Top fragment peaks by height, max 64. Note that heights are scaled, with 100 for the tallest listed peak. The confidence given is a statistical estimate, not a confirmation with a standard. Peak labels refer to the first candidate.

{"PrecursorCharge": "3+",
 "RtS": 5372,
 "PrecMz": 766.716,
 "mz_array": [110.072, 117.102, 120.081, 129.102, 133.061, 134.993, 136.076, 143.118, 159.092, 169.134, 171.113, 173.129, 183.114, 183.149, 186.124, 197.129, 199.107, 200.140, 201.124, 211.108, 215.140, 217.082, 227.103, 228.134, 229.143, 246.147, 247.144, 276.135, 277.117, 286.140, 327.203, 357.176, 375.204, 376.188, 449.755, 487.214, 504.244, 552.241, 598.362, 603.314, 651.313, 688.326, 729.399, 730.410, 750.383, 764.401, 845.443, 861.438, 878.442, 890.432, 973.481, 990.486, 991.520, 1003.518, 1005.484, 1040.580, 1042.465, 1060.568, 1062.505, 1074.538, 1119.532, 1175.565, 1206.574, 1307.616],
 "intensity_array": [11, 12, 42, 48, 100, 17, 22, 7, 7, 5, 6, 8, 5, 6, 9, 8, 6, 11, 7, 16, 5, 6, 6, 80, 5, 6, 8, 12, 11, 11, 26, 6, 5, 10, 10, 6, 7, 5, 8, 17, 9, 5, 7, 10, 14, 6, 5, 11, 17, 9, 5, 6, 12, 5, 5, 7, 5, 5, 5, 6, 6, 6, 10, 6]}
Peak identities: [(133.061, "y1 +N"), (246.147, "y2 +L"), (730.410, "y7"), (990.486, "y9 +EM"), (1119.532, "y10 +E"), (1206.574, "y11 +S"), (1307.616, "y12 +T"), (228.134, "b2 +VQ"), (327.203, "b3 +V"), (603.314, "b5 +FE"), (750.383, "b6 +F"), (878.442, "b7 +Q"), (991.520, "b8 +L"), (286.140, "y3-NH3"), (211.108, "b2-NH3"), (1074.538, "b19-H2O(2+)"), (200.140, "a2"), (143.118, "internal-GL-CO"), (171.113, "internal-GL"), (197.129, "internal-LT-H2O"), (215.140, "internal-LT"), (217.082, "internal-SE"), (247.144, "internal-VF"), (276.135, "internal-FQ"), (277.117, "internal-FE"), (357.176, "internal-AIDG"), (375.204, "internal-QVF"), (376.188, "internal-VFE"), (504.244, "internal-QVFE"), (120.081, "imm(F)")]
Possible sequences:
1) VQVFEFQLTSEEMKAIDGLN: confident, 99%
Chemical formula: C102H160N24O34S | Matched intensity: 62% | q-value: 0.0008 | Residues the ladder does not order: V1-Q2, F4-E5, E12-M13, K14-G18

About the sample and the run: Organisms in this study: Escherichia coli and Homo sapiens. Sample details: strain: A549; material: cells. Enzyme field: none; sample not digested. Recorded with HCD fragmentation (instrument: Orbitrap Exploris 480).